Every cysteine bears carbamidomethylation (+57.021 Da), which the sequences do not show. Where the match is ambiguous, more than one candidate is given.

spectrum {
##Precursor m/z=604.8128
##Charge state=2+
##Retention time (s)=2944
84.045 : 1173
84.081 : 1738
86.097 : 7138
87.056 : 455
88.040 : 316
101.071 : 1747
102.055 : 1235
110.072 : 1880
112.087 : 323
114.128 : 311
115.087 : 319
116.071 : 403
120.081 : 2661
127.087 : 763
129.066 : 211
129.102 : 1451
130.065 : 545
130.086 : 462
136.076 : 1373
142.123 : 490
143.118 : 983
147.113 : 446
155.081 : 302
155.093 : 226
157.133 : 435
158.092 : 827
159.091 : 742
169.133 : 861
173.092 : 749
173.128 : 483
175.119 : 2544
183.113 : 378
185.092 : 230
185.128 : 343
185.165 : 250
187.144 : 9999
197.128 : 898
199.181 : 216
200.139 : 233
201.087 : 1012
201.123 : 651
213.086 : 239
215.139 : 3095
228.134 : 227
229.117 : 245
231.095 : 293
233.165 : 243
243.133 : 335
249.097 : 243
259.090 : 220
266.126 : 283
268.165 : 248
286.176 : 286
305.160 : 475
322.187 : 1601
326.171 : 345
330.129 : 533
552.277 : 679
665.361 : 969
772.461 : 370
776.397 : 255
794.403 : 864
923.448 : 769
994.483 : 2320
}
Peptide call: TLAEELTEFR (firm, 99%)
Mods: none | Calculated monoisotopic mass: 1207.6085 Da | Precursor mass error: +2.1 ppm | Intensity explained: 67% | Backbone bonds with an ion: 7 of 9 | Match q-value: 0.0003 | Precursor neutral mass: 1207.611 Da
Marked peaks:
mz,ion
84.045,imm(E-H2O)
86.097,imm(L/I)
102.055,imm(E)
112.087,imm(R-NH3)
120.081,imm(F)
157.133,internal LA-CO
158.092,y1-NH3
173.092,internal AE-CO
175.119,y1
185.128,internal LA
187.144,a2
197.128,b2-H2O
201.087,internal AE
213.086,internal TE-H2O
215.139,b2
231.095,internal TE
243.133,internal EL
268.165,b3-H2O
286.176,b3
305.160,y2-NH3
322.187,y2
330.129,internal AEE
552.277,y4
665.361,y5
776.397,y6-H2O
794.403,y6
923.448,y7
994.483,y8

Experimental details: Enzyme used for proteolysis: trypsin. Fragmentation: HCD.